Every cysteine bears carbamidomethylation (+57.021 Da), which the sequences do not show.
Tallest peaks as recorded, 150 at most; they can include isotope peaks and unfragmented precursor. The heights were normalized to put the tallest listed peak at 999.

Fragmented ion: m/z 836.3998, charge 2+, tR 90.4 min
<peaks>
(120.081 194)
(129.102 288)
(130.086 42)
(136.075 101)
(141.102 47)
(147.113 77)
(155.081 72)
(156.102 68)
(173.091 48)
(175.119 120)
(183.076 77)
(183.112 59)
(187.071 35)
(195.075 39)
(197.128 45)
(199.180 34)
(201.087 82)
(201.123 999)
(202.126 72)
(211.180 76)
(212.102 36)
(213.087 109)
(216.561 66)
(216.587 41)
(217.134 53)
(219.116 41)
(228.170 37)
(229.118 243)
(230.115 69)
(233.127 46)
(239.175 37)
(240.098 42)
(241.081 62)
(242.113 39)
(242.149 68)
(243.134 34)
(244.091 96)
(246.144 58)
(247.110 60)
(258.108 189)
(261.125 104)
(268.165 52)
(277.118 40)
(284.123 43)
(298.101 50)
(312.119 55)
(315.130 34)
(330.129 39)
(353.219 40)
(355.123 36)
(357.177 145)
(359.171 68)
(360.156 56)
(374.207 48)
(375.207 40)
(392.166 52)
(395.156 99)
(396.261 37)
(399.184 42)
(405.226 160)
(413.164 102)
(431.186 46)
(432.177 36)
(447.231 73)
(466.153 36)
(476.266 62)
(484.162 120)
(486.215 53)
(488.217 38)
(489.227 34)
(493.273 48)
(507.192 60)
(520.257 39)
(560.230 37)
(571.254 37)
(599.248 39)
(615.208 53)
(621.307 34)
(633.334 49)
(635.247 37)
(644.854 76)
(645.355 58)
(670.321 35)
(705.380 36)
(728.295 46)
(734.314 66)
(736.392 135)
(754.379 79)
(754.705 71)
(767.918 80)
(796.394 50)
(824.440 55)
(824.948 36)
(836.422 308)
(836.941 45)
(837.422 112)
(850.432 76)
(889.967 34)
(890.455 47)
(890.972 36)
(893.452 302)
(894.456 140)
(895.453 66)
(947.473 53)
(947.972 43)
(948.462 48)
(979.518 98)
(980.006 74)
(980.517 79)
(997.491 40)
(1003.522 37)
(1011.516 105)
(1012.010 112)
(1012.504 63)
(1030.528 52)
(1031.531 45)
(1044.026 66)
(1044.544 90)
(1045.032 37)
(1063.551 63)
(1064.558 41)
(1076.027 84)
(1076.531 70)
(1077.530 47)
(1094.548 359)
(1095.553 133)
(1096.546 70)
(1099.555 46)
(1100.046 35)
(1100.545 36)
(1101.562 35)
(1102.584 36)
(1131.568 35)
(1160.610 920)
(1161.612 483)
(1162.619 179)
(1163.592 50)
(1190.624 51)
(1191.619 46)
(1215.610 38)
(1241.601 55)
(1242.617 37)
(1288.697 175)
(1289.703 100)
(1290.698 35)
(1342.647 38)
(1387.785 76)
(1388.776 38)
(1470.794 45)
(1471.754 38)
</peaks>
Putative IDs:
1. EAETFPFNP(+15.99)FDLTK (0.70)
Fragment matches: 120.08 immonium F, 129.10 y1-18, 130.09 y1-17, 147.11 y1, 173.09 a2, 183.08 b2-18, 201.09 b2, 312.12 b3-18, 330.13 b3, 413.16 b4-18, 476.27 y4, 560.23 b5-18, 621.31 y10(2+), 736.39 y6, 850.43 y7, 997.49 y8, 1094.55 y9, 1095.55 y9 isotope, 1241.60 y10, 1342.65 y11

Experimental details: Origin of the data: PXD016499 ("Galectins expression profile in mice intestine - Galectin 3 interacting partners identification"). The sample was obtained from Mus musculus. Sample conditions: strain: C57BL/6; material: jejunum enterocytes. The digesting enzyme was trypsin. Fragmentation mode: HCD.